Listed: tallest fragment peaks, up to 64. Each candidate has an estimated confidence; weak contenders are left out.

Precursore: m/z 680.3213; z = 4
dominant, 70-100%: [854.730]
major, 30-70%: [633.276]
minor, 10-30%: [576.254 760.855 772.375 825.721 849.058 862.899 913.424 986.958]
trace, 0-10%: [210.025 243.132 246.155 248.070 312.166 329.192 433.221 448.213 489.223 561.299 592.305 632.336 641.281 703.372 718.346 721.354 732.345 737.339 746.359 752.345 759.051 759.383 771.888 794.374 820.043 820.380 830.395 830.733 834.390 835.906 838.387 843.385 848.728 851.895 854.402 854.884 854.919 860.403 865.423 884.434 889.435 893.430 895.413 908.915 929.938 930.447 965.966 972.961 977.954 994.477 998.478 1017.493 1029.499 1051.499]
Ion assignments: 248.070 (internal SC(cam)); 312.166 (y3-NH3); 329.192 (y3); 489.223 (y4); 576.254 (y5); 633.276 (y6); 732.345 (y13^2); 746.359 (y7); 752.345 (y14-NH3^2); 760.855 (y14^2); 772.375 (y21^3); 825.721 (y22^3); 834.390 (y15^2); 848.728 (b24^3); 849.058 (b24^3+i); 854.730 (y23^3); 860.403 (y8); 862.899 (y16^2); 893.430 (b8); 913.424 (y17^2); 929.938 (b17^2); 930.447 (b17^2+i); 977.954 (b18-H2O^2); 986.958 (b18^2); 994.477 (b9); 998.478 (y19^2); 1051.499 (b10)
Leading candidate: GVSC(cam)YRGLTGFGSRSLC(cam)NLGSC(cam)GPR (high)
Modified residues: carbamidomethylation on C4, carbamidomethylation on C17 and carbamidomethylation on C22
Elemental formula: C111H180N38O36S3
Calculated mass: 2717.2585 Da
Mass error: -0.9 ppm
Backbone bonds with an ion: 16 of 24
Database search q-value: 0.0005
Source protein: Keratin, type II cuticular Hb5 (KRT85, P78386)
Neutral mass: 2717.256 Da
Residues the ladder does not order: G1-V2, Y5-R6, G7-L8, S13-C17, G23-P24

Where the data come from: The biological material was derived from Homo sapiens. Recorded for this sample: material: hair. The peptides come from proteins digested with trypsin. Instrument used: Q Exactive. Fragmentation used: HCD.